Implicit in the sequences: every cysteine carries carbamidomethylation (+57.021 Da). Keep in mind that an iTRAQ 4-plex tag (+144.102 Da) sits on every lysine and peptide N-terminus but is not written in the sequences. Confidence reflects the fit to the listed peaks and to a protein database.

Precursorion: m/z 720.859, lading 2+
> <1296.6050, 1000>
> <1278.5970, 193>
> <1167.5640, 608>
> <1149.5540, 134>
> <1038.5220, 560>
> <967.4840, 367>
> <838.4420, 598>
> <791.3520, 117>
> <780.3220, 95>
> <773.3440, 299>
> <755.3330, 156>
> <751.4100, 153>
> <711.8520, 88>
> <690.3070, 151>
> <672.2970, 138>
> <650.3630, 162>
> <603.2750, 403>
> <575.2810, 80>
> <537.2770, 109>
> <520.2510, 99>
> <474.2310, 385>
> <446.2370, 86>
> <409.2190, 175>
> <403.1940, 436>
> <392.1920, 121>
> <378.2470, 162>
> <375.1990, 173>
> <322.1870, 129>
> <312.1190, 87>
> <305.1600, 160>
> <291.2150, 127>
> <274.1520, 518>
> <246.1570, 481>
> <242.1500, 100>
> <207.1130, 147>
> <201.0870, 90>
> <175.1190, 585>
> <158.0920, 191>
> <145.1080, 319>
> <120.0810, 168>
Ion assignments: 120.0810 (imm F) | 145.1080 (tag ion) | 158.0920 (y1-NH3) | 175.1190 (y1) | 201.0870 (EA internal) | 242.1500 (LQ internal) | 246.1570 (a1) | 274.1520 (b1) | 305.1600 (y2-NH3) | 322.1870 (y2) | 375.1990 (a2) | 392.1920 (y3-NH3) | 403.1940 (b2) | 409.2190 (y3) | 446.2370 (a3) | 474.2310 (b3) | 520.2510 (y4-NH3) | 537.2770 (y4) | 575.2810 (y10-H2O^2) | 603.2750 (b4) | 650.3630 (y5) | 672.2970 (b5-H2O) | 690.3070 (b5) | 711.8520 (parent-H2O^2) | 751.4100 (y6) | 773.3440 (b6-H2O) | 791.3520 (b6) | 838.4420 (y7) | 967.4840 (y8) | 1038.5220 (y9) | 1149.5540 (y10-H2O) | 1167.5640 (y10)
Sequences that fit:
- EEAESTLQSFR (confidence 99%)
Modified residues: only the fixed ones; Chemical formula: C58[13C]3H97N16[15N]O23; Share of listed intensity explained: 81%; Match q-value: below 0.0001; Source protein: Vimentin (Vim, P20152); Protein positions: 197-207; Taxon: Mus musculus; Neutral mass: 1439.703 Da; Residues whose order the peaks leave open: none

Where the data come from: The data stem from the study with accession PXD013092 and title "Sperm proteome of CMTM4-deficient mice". Sample source (organism): Mus musculus. Recorded for this sample: material: sperm; itraq mix: Cmtm4 knockout and wild type. Proteolysis: trypsin. The measurements were made on Q Exactive.